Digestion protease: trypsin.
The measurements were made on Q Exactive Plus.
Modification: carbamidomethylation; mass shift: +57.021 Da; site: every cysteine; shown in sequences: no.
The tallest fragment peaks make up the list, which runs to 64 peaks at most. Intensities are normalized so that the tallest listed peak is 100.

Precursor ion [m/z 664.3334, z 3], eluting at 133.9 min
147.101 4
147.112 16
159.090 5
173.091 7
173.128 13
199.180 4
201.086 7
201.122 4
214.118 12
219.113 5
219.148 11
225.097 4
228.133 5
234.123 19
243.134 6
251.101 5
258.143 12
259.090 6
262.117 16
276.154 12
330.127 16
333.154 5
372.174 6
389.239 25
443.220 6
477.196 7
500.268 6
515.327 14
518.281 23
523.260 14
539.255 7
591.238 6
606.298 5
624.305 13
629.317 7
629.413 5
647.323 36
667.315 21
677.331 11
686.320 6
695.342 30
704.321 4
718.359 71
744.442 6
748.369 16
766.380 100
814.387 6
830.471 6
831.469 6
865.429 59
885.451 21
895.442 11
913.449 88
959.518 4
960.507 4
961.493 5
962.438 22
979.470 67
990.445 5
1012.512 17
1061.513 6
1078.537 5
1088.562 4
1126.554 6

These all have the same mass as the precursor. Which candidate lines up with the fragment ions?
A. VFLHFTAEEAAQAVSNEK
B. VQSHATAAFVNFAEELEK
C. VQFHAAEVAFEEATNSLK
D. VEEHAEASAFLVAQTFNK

B, which is VQSHATAAFVNFAEELEK.

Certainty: 0.99
Peak annotations:
- y1, 147.112
- y2, 276.154
- y3, 389.239
- y4, 518.281
- y5, 647.323
- y6, 718.359
- y7, 865.429
- y8, 979.470
- y9, 1078.537
- b2, 228.133
- b5, 523.260
- b6, 624.305
- b7, 695.342
- b8, 766.380
- b9, 913.449
- b10, 1012.512
- b11, 1126.554
- y2-H2O, 258.143
- y4-H2O, 500.268
- y5-H2O, 629.317
- y8-NH3, 962.438
- y9-NH3, 1061.513
- b6-H2O, 606.298
- b7-H2O, 677.331
- b8-H2O, 748.369
- b9-H2O, 895.442
- a9, 885.451
- int(AT), 173.091
- int(AE), 201.086
- int(VN), 214.118
- int(AF), 219.113
- int(SH), 225.097
- int(NF-CO), 234.123
- int(EL), 243.134
- int(EE), 259.090
- int(NF), 262.117
- int(AEE), 330.127
- int(NFA), 333.154
- int(EEL), 372.174
- int(FAEE), 477.196